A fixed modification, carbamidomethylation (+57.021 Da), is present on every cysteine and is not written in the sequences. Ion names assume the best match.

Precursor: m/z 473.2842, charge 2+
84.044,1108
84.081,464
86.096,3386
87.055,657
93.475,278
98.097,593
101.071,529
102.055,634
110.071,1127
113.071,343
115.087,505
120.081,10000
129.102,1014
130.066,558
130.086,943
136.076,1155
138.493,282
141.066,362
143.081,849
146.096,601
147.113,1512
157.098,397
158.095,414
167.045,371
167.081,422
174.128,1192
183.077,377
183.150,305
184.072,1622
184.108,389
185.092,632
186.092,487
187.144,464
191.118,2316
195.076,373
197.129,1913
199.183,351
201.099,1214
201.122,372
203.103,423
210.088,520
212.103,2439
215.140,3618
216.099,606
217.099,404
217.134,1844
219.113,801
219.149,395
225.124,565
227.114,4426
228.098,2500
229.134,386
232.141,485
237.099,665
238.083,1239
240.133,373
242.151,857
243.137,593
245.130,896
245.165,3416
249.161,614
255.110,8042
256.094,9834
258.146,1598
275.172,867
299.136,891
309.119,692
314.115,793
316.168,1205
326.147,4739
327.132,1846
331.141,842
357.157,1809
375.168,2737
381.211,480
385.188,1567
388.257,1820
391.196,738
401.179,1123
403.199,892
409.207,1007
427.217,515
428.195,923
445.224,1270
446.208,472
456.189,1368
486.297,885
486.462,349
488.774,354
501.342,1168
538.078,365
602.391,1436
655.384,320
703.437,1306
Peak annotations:
147.113  y1
275.172  y2
388.257  y3
501.342  y4
602.391  y5
703.437  y6
243.137  b2
445.224  b4
129.102  y1-H2O
130.086  y1-NH3
258.146  y2-NH3
225.124  b2-H2O
427.217  b4-H2O
102.055  a1
215.140  a2
84.044  immonium E-H2O
84.081  immonium K-NH3
86.096  immonium L/I
101.071  immonium Q
Candidate: ELTTLLQK, 90%
Molecular formula: C42H76N10O14
Bond coverage: 6 of 7
Organism: Homo sapiens
Order not shown by the fragments: E1-L2

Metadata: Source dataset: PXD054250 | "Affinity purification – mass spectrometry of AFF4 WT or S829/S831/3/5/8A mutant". The sample originates from Homo sapiens. Transient transfection, serum withdrawal, 100 nM insulin for 30 min, RIPA lysis, anti-FLAG M2 protein-G immunoprecipitation, SDS/TCEP/CAA elution, SP3 cleanup, trypsin/Lys-C digestion, SDB-RPS stage tips; LC-MS/MS on Orbitrap Fusion Lumos with HCD. Protease for the digest: trypsin. The instrument was Orbitrap Fusion Lumos. Multiply charged fragments may be listed at their singly charged m/z, since the data were charge-deconvoluted.